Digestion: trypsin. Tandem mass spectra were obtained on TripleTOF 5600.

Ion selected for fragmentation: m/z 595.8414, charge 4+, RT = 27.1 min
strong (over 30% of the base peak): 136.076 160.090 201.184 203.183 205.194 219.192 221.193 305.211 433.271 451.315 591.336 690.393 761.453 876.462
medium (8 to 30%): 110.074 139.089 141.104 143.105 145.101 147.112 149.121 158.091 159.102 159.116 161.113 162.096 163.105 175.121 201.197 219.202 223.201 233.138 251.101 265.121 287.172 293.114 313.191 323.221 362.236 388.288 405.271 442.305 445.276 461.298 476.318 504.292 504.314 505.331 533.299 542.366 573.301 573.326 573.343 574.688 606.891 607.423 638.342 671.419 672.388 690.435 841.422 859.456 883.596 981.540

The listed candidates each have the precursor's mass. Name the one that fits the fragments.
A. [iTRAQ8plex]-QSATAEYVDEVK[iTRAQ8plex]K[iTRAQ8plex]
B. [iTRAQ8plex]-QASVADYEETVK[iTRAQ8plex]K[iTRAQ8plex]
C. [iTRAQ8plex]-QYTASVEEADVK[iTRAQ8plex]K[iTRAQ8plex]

B.

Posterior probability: 0.99
Ions assigned:
433.271	b1
451.315	y1
136.076	imm Y
305.211	intact tag
876.462	b6
591.336	b3
761.453	b5
573.326	b3-H2O
442.305	y2++
606.891	y5++
672.388	b4-H2O
542.366	y4++
476.318	a2
504.314	b2
405.271	a1
671.419	y6++
859.456	b6-NH3